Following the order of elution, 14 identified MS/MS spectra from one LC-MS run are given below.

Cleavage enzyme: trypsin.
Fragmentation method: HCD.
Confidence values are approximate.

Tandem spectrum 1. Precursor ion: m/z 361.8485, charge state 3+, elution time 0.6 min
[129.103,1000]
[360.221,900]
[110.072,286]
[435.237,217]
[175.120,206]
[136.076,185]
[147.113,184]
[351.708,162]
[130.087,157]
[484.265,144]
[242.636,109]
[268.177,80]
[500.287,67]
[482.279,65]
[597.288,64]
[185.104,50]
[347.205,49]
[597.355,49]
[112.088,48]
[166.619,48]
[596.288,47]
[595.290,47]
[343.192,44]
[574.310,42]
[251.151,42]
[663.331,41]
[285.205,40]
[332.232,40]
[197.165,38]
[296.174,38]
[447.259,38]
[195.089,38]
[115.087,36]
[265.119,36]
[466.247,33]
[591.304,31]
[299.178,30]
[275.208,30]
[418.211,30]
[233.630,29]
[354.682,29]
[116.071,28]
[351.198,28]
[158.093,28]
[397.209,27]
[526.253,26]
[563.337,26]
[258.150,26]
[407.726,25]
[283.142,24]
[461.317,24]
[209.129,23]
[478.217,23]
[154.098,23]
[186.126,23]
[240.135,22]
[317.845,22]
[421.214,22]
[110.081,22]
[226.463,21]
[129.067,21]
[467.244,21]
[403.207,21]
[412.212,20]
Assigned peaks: 147.113 (y1 +K) | 275.208 (y2 +K) | 332.232 (y3 +G) | 166.619 (y3(2+)) | 447.259 (y4 +D) | 663.331 (y6 +TD) | 478.217 (y8(2+) +YE) | 421.214 (b3 +KYE) | 129.103 (y1-H2O) | 130.087 (y1-NH3) | 403.207 (b3-H2O) | 136.076 (imm(Y))
Match: KYETDDGKK
Est. probability: 85%
Runners-up: something else [15%]
Monoisotopic mass: 1082.5244 Da; Bond coverage: 6 of 8; Measured neutral mass: 1082.524 Da

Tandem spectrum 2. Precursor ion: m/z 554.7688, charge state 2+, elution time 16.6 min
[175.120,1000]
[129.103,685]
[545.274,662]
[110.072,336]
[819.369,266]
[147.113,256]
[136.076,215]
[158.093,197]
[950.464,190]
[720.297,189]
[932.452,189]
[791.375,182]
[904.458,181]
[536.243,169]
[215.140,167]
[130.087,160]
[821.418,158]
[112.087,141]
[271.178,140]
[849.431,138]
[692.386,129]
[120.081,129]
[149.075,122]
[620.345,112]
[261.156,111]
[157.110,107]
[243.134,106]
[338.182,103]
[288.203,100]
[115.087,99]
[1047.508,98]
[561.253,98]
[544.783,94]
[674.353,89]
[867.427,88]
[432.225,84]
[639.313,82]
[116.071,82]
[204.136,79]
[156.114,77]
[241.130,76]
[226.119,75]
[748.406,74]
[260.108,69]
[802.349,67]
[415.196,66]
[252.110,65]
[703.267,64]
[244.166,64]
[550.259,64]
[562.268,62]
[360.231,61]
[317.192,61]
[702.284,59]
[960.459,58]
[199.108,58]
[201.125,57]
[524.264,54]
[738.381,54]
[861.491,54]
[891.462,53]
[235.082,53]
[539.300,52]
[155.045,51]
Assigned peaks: 147.113 (y1 +K) | 261.156 (y2 +N) | 360.231 (y3 +V) | 338.182 (y6(2+) +LSD) | 849.431 (y8 +SS) | 260.108 (b2 +MQ) | 129.103 (y1-H2O) | 130.087 (y1-NH3) | 960.459 (y9-NH3)
Match: MQSSLSDVNK
Est. probability: 90%
Monoisotopic mass: 1107.5230 Da; Bond coverage: 5 of 9; Measured neutral mass: 1107.523 Da

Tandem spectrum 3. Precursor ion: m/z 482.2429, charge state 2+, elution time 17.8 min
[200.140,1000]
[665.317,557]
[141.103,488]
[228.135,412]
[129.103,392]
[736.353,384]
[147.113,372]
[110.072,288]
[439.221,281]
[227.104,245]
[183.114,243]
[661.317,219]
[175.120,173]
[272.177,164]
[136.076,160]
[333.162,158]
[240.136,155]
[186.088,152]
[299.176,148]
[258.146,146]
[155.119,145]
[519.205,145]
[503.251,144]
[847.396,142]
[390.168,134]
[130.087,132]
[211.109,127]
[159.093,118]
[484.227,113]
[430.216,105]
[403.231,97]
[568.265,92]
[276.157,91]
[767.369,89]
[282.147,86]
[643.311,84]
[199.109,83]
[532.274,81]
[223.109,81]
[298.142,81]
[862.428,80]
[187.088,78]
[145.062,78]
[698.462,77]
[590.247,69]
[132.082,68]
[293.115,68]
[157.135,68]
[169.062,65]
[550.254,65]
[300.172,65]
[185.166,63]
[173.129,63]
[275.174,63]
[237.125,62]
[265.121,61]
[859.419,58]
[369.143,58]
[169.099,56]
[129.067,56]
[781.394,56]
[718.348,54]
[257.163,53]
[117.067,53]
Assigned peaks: 147.113 (y1 +K) | 276.157 (y2 +E) | 439.221 (y3 +Y) | 568.265 (y4 +E) | 665.317 (y5 +P) | 333.162 (y5(2+)) | 736.353 (y6 +A) | 228.135 (b2 +NL) | 299.176 (b3 +A) | 129.103 (y1-H2O) | 130.087 (y1-NH3) | 258.146 (y2-H2O) | 550.254 (y4-H2O) | 718.348 (y6-H2O) | 211.109 (b2-NH3) | 282.147 (b3-NH3) | 200.140 (a2) | 141.103 (internal AP-CO) | 169.099 (internal AP) | 199.109 (internal PE-CO) | 227.104 (internal PE) | 265.121 (internal EY-CO) | 293.115 (internal EY) | 298.142 (internal APE) | 390.168 (internal PEY) | 136.076 (imm(Y))
Match: NLAPEYEK
Est. probability: 99%
Monoisotopic mass: 962.4709 Da; Bond coverage: 6 of 7; Measured neutral mass: 962.471 Da

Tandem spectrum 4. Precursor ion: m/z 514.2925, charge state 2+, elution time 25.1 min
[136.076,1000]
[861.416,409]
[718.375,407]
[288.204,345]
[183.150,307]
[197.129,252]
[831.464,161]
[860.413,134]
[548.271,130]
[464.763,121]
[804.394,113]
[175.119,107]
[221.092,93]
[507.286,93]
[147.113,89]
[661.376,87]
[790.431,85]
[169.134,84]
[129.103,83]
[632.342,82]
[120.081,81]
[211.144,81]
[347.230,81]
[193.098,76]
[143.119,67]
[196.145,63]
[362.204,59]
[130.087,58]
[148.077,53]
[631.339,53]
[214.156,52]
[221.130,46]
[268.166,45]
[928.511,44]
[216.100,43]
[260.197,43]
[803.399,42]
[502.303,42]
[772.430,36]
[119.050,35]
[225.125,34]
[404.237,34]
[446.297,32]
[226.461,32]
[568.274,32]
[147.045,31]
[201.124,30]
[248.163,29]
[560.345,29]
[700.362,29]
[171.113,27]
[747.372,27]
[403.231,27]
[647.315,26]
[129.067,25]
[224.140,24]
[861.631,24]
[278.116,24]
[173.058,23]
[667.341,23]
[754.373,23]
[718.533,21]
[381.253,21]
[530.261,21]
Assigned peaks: 147.113 (y1 +K) | 248.163 (y2 +T) | 362.204 (y3 +N) | 548.271 (y5 +GE) | 718.375 (y7 +GI) | 831.464 (y8 +I) | 928.511 (y9 +P) | 464.763 (y9(2+)) | 197.129 (b2 +VP) | 129.103 (y1-H2O) | 130.087 (y1-NH3) | 530.261 (y5-H2O) | 700.362 (y7-H2O) | 169.134 (a2) | 268.166 (internal PIG) | 381.253 (internal PIGI)
Match: VPIGIGENTK
Est. probability: 99%
Monoisotopic mass: 1026.5710 Da; Bond coverage: 7 of 9; Measured neutral mass: 1026.570 Da

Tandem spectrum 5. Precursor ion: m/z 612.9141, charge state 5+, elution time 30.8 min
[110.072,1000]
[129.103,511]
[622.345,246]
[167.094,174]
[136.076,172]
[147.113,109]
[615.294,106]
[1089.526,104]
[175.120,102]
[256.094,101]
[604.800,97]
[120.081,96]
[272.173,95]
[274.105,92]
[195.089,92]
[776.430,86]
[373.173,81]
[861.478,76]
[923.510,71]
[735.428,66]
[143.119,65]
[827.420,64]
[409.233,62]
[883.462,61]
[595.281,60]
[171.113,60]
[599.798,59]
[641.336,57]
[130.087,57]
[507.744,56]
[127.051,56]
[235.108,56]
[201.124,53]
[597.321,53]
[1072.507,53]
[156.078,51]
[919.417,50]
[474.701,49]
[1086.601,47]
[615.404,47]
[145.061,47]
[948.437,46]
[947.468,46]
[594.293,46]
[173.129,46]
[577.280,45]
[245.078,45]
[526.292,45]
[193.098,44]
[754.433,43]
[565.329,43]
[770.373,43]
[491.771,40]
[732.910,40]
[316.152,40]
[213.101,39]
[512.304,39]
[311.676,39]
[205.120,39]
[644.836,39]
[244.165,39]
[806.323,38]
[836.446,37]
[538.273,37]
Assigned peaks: 175.120 (y1 +R) | 272.173 (y2 +P) | 409.233 (y3 +H) | 205.120 (y3(2+)) | 565.329 (y5 +GV) | 622.345 (y6 +G) | 311.676 (y6(2+)) | 735.428 (y7 +L) | 923.510 (y9 +ST) | 145.061 (b2 +GS) | 274.105 (b3 +E) | 373.173 (b4 +V) | 127.051 (b2-H2O) | 256.094 (b3-H2O) | 143.119 (internal LG-CO) | 167.094 (internal GH-CO) | 171.113 (internal LG) | 173.129 (internal IS-CO) | 195.089 (internal GH) | 201.124 (internal IS) | 316.152 (internal SEV) | 110.072 (imm(H)) | 136.076 (imm(Y))
Match: GSEVILGHDSHIHVYEHGGISTLGGVHPR
Est. probability: 90%
Monoisotopic mass: 3059.5326 Da; Bond coverage: 10 of 28; Measured neutral mass: 3059.534 Da

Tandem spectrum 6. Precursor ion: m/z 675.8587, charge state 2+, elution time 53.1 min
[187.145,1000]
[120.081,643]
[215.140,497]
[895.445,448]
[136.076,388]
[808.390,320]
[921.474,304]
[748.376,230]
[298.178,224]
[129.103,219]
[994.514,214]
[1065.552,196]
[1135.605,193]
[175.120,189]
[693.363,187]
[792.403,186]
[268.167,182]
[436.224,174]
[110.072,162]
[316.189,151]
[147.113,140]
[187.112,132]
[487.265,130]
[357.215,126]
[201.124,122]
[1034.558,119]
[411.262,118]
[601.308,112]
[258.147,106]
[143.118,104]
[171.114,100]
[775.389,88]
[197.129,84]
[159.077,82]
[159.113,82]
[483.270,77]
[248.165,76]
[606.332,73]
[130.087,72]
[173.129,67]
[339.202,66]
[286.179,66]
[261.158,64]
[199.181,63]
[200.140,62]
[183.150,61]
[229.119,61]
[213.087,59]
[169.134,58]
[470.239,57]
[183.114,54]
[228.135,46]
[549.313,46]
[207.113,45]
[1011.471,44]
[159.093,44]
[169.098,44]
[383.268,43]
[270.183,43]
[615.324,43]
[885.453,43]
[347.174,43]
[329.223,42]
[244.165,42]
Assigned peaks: 175.120 (y1 +R) | 487.265 (y4 +PSQ) | 601.308 (y5 +N) | 748.376 (y6 +F) | 895.445 (y7 +F) | 994.514 (y8 +V) | 1065.552 (y9 +A) | 286.179 (b3 +VSV) | 357.215 (b4 +A) | 470.239 (y4-NH3) | 169.098 (b2-H2O) | 268.167 (b3-H2O) | 339.202 (b4-H2O) | 159.113 (a2) | 258.147 (internal SVA) | 270.183 (internal VAV) | 120.081 (imm(F))
Match: VSVAVFFNPSQR
Est. probability: 99%
Monoisotopic mass: 1349.7092 Da; Bond coverage: 7 of 11; Measured neutral mass: 1349.703 Da

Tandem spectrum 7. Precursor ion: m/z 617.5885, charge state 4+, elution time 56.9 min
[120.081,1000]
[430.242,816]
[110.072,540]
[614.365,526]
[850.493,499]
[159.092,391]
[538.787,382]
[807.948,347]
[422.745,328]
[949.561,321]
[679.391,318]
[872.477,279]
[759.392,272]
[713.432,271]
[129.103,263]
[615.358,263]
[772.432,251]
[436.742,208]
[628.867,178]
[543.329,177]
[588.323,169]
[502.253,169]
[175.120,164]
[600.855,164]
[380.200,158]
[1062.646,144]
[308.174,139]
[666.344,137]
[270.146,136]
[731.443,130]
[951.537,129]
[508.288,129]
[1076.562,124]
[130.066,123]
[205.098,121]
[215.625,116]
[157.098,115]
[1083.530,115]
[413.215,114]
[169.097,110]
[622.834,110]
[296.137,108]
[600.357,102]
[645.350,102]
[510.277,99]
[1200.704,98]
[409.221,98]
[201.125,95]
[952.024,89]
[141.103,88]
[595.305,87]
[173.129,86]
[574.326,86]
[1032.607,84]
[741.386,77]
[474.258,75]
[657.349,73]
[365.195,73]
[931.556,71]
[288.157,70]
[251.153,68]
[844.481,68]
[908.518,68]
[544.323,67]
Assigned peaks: 175.120 (y1 +R) | 731.443 (y6) | 931.556 (y8 +TV) | 1032.607 (y9 +T) | 1200.704 (y11 +PA) | 600.855 (y11(2+)) | 1083.530 (b9) | 713.432 (y6-H2O)
Match: MNNLREPLDIAPATTVLDSLKR
Est. probability: 90%
Monoisotopic mass: 2466.3264 Da; Bond coverage: 6 of 21; Measured neutral mass: 2466.325 Da

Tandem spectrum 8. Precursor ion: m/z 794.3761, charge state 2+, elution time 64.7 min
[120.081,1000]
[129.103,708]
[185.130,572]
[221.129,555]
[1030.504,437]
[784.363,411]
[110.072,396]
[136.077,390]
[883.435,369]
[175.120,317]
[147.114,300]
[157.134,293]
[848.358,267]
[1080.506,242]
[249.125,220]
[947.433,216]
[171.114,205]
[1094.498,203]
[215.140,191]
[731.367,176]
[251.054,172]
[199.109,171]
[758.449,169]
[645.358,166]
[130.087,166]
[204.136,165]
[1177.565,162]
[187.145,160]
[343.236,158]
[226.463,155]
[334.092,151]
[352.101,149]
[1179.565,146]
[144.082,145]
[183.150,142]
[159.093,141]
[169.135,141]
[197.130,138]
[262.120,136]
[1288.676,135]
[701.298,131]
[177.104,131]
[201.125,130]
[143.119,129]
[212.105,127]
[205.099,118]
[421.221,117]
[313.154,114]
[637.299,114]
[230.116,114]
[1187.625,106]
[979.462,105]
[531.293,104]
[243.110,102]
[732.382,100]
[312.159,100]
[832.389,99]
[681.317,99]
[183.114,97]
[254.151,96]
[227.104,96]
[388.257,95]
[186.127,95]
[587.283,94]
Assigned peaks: 175.120 (y1 +R) | 832.389 (y8) | 979.462 (y9 +F) | 1080.506 (y10 +T) | 1179.565 (y11 +V) | 205.099 (b2 +GF) | 262.120 (b3 +G) | 177.104 (a2) | 120.081 (imm(F))
Match: GFGFVTFAEDGVADR
Est. probability: 99%
Monoisotopic mass: 1586.7365 Da; Bond coverage: 7 of 14; Measured neutral mass: 1586.738 Da

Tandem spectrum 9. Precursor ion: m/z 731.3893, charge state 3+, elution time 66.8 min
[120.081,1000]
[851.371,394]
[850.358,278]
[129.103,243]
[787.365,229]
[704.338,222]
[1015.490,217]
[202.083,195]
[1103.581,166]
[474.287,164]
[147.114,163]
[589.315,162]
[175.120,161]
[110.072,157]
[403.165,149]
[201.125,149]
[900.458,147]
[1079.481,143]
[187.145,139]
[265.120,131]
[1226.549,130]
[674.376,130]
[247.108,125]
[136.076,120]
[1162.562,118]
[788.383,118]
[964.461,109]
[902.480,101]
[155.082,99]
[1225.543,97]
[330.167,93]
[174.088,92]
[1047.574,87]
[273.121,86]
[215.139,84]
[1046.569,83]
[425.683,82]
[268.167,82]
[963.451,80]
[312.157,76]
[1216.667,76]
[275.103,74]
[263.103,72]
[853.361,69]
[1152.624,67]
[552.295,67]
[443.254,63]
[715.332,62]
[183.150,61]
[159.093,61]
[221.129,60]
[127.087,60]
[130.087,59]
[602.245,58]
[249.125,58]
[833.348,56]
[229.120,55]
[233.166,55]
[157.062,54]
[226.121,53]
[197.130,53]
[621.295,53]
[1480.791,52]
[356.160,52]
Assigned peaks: 147.114 (y1 +K) | 621.295 (y5) | 1046.569 (y9) | 1103.581 (y10 +G) | 552.295 (y10(2+)) | 1216.667 (y11 +I) | 129.103 (y1-H2O) | 130.087 (y1-NH3) | 275.103 (b2-H2O) | 403.165 (b3-H2O) | 265.120 (a2) | 136.076 (imm(Y)) | 1047.574 (y9 M+1)
Match: EYQIIDTLIGPSLKDEVMK
Est. probability: 90%
Monoisotopic mass: 2191.1446 Da; Bond coverage: 5 of 18; Measured neutral mass: 2191.146 Da
Looks chimeric with: FTKDENDLFDIM(ox)DDWLR (3+), giving 175.120 (y1) | 249.125 (b2) | 474.287 (y3) | 589.315 (y4) | 704.338 (y5) | 850.358 (b7) | 851.371 (y6) | 963.451 (b8) | 964.461 (y7) | 1079.481 (y8) | 1225.543 (b10)

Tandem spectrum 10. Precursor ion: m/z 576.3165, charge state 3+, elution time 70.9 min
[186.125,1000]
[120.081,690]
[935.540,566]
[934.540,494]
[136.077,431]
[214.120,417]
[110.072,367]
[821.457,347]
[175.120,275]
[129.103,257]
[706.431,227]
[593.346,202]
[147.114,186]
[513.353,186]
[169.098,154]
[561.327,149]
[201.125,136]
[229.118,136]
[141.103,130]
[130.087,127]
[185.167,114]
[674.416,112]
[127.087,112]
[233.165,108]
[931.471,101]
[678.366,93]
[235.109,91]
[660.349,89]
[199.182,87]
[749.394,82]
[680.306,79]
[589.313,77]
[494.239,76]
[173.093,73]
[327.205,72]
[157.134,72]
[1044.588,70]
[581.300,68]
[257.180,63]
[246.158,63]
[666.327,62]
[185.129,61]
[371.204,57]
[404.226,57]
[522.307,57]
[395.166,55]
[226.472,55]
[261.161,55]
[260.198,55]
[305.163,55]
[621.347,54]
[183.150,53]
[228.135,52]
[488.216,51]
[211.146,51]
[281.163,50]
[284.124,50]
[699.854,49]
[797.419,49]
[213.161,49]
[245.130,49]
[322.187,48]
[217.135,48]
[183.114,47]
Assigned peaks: 147.114 (y1 +K) | 260.198 (y2 +I) | 561.327 (y5 +DSV) | 281.163 (y5(2+)) | 674.416 (y6 +I) | 395.166 (b4) | 494.239 (b5 +V) | 678.366 (b7 +IA) | 129.103 (y1-H2O) | 130.087 (y1-NH3) | 589.313 (b6-H2O) | 660.349 (b7-H2O) | 173.093 (a2) | 110.072 (imm(H)) | 120.081 (imm(F))
Match: EAGHVIALDFIDSVIK
Est. probability: 90%
Monoisotopic mass: 1725.9301 Da; Bond coverage: 7 of 15; Measured neutral mass: 1725.928 Da

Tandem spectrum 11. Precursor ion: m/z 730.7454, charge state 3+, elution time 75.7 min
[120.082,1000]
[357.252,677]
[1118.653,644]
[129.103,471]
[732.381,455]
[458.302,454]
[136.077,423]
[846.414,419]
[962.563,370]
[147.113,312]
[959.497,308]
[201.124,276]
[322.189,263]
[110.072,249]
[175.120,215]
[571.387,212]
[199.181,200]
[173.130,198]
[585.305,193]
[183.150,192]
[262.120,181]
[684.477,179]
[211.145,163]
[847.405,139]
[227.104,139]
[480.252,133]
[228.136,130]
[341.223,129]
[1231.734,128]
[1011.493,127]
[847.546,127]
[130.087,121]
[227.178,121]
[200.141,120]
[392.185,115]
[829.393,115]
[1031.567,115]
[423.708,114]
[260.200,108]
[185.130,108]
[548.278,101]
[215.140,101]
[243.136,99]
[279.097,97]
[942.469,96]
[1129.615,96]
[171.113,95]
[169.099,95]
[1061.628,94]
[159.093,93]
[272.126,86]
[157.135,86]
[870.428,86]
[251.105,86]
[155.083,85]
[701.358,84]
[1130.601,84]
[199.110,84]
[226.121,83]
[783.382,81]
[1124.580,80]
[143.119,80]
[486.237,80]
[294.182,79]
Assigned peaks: 147.113 (y1 +K) | 260.200 (y2 +L) | 357.252 (y3 +P) | 458.302 (y4 +T) | 571.387 (y5 +I) | 684.477 (y6 +I) | 847.546 (y7 +Y) | 962.563 (y8 +D) | 1061.628 (y9 +V) | 1118.653 (y10 +G) | 1231.734 (y11 +L) | 486.237 (b4) | 585.305 (b5 +V) | 732.381 (b6 +F) | 846.414 (b7 +N) | 423.708 (b7(2+)) | 959.497 (b8 +L) | 480.252 (b8(2+)) | 1129.615 (b10 +LG) | 129.103 (y1-H2O) | 130.087 (y1-NH3) | 226.121 (b2-NH3) | 829.393 (b7-NH3) | 942.469 (b8-NH3) | 143.119 (internal LG-CO) | 171.113 (internal LG) | 183.150 (internal PL-CO) | 199.110 (internal TP) | 199.181 (internal LL-CO) | 200.141 (internal NL-CO) | 211.145 (internal PL) | 215.140 (internal IT) | 227.178 (internal LL) | 228.136 (internal NL) | 251.105 (internal DY-CO) | 262.120 (internal FN) | 272.126 (internal GVD) | 279.097 (internal DY) | 341.223 (internal NLL) | 392.185 (internal DYI) | 120.082 (imm(F)) | 136.077 (imm(Y))
Match: NKQDVFNLLGVDYIITPLK
Est. probability: 99%
Monoisotopic mass: 2189.2096 Da; Bond coverage: 15 of 18; Measured neutral mass: 2189.214 Da

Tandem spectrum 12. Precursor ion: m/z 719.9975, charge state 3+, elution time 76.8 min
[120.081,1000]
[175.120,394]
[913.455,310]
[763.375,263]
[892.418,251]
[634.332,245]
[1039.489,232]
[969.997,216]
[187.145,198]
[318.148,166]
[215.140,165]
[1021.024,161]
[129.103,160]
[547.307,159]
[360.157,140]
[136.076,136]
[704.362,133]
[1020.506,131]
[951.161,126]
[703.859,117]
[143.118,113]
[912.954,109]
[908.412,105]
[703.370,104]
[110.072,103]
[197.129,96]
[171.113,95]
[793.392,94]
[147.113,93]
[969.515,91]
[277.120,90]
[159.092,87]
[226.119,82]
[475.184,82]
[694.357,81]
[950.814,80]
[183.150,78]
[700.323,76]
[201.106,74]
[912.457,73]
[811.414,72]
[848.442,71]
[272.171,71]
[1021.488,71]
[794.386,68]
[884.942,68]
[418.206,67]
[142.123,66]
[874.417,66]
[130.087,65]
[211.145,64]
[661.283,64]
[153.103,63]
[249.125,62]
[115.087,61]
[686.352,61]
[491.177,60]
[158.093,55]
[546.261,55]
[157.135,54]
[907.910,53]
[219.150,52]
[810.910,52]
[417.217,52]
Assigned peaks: 175.120 (y1 +R) | 547.307 (y4 +PQF) | 634.332 (y5 +S) | 763.375 (y6 +E) | 892.418 (y7 +E) | 1039.489 (y8 +F) | 171.113 (b2 +GI) | 318.148 (b3 +M(ox)) | 417.217 (b4 +V) | 546.261 (b5 +E) | 661.283 (b6 +D) | 158.093 (y1-NH3) | 874.417 (y7-H2O) | 1021.488 (y8-H2O) | 153.103 (b2-H2O) | 143.118 (a2) | 226.119 (internal PQ) | 249.125 (internal FE-CO) | 277.120 (internal FE) | 360.157 (internal DPF) | 475.184 (internal DPFD) | 120.081 (imm(F))
Match: GIM(ox)VEDPFDVFEESPQFR
Est. probability: 99%
Monoisotopic mass: 2156.9725 Da; Bond coverage: 11 of 17; Measured neutral mass: 2156.971 Da

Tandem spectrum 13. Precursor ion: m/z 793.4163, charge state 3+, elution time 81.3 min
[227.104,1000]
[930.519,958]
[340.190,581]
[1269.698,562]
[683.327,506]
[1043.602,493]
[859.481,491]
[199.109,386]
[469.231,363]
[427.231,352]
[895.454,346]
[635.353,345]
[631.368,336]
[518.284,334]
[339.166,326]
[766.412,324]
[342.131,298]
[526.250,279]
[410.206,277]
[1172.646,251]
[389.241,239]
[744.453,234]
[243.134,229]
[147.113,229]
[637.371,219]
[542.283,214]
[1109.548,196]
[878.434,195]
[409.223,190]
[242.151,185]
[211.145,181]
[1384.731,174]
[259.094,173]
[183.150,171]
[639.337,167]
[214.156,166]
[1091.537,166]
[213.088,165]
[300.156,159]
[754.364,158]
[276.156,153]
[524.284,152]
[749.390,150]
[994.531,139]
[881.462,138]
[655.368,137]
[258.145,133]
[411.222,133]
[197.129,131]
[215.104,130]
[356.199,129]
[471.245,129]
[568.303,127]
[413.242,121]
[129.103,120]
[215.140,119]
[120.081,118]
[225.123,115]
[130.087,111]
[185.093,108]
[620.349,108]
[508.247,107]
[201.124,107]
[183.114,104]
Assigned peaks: 147.113 (y1 +K) | 276.156 (y2 +E) | 389.241 (y3 +L) | 518.284 (y4 +E) | 631.368 (y5 +I) | 744.453 (y6 +I) | 859.481 (y7 +D) | 930.519 (y8 +A) | 1043.602 (y9 +I) | 1172.646 (y10 +E) | 1269.698 (y11 +P) | 635.353 (y11(2+)) | 1384.731 (y12 +D) | 242.151 (b2 +QL) | 427.231 (b4 +NA) | 524.284 (b5 +P) | 637.371 (b6 +L) | 766.412 (b7 +E) | 895.454 (b8 +E) | 994.531 (b9 +V) | 1109.548 (b10 +D) | 129.103 (y1-H2O) | 130.087 (y1-NH3) | 258.145 (y2-H2O) | 225.123 (b2-NH3) | 339.166 (b3-NH3) | 409.223 (b4-H2O) | 410.206 (b4-NH3) | 749.390 (b7-NH3) | 878.434 (b8-NH3) | 1091.537 (b10-H2O) | 214.156 (a2) | 183.150 (internal PL-CO) | 185.093 (internal DP-CO) | 199.109 (internal PE-CO) | 211.145 (internal PL) | 213.088 (internal DP) | 215.104 (internal VD) | 215.140 (internal LE-CO) | 227.104 (internal PE) | 243.134 (internal LE) | 259.094 (internal EE) | 300.156 (internal IAD) | 340.190 (internal PLE) | 342.131 (internal DPE) | 411.222 (internal APLE) | 413.242 (internal IADI) | 469.231 (internal PLEE) | 471.245 (internal LEEV) | 526.250 (internal PEIAD) | 568.303 (internal PLEEV) | 639.337 (internal PEIADI) | 683.327 (internal PLEEVD)
Match: QLNAPLEEVDPEIADIIELEK
Est. probability: 99%
Monoisotopic mass: 2377.2264 Da; Bond coverage: 18 of 20; Measured neutral mass: 2377.227 Da

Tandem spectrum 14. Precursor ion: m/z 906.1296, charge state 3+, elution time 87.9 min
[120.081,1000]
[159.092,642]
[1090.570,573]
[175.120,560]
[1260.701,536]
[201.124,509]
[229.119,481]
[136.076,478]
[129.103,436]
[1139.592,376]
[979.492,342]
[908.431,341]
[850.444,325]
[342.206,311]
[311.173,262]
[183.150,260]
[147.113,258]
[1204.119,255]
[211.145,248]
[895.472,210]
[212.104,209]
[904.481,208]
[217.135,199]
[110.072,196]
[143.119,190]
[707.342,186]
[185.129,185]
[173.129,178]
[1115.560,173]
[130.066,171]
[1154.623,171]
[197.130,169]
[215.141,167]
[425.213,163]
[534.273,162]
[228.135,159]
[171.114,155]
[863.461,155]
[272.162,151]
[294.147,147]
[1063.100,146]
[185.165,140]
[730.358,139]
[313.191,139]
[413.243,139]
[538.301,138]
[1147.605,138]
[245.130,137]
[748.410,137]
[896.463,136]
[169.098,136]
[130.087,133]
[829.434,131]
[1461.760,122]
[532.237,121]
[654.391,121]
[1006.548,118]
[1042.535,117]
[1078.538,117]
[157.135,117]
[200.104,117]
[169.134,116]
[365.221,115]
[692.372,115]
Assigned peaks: 147.113 (y1 +K) | 534.273 (y4 +NWS) | 748.410 (y6 +TL) | 895.472 (y7 +F) | 1042.535 (y8 +F) | 1139.592 (y9 +P) | 229.119 (b2 +DL) | 342.206 (b3 +L) | 413.243 (b4 +A) | 654.391 (b6 +QL) | 129.103 (y1-H2O) | 130.087 (y1-NH3) | 201.124 (a2) | 313.191 (internal LAQ) | 120.081 (imm(F)) | 136.076 (imm(Y)) | 159.092 (imm(W))
Match: DLLAQLYPSFAEGATPFFTLNWSK
Est. probability: 90%
Monoisotopic mass: 2715.3585 Da; Bond coverage: 10 of 23; Measured neutral mass: 2715.367 Da